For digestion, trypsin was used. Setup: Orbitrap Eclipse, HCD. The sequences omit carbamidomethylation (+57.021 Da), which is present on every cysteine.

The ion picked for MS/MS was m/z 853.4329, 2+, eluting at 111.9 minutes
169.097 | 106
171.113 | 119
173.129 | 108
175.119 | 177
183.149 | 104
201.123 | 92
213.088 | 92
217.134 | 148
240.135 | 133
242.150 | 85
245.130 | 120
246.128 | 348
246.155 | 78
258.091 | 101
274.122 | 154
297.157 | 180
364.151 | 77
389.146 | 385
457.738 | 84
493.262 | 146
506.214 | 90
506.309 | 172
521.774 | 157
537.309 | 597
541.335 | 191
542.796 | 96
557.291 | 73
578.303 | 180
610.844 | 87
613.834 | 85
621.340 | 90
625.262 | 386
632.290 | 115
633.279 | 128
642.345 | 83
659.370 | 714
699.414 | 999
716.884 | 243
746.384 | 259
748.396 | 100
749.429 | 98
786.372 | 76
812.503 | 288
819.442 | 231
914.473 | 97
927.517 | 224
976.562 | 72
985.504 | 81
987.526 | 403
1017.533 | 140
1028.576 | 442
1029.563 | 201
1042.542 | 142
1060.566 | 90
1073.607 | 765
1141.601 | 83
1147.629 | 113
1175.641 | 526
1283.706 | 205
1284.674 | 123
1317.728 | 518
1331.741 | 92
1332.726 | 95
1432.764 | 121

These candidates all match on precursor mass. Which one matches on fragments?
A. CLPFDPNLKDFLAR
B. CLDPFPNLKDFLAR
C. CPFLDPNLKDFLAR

B
A count of matched b and y ions gives 12 for A, 16 for B and 10 for C.

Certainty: strong, 90%
Ion assignments: {"y9": 1073.607, "y11(2+)": 659.370, "y9(2+)": 537.309, "y11": 1317.728, "b3": 389.146, "a2": 246.128, "y12(2+)": 716.884, "y1": 175.119, "y4": 506.309, "b2": 274.122, "b5": 633.279, "y12": 1432.764, "y6": 749.429, "y5": 621.340, "y10(2+)": 610.844, "y2": 246.155, "y8": 976.562}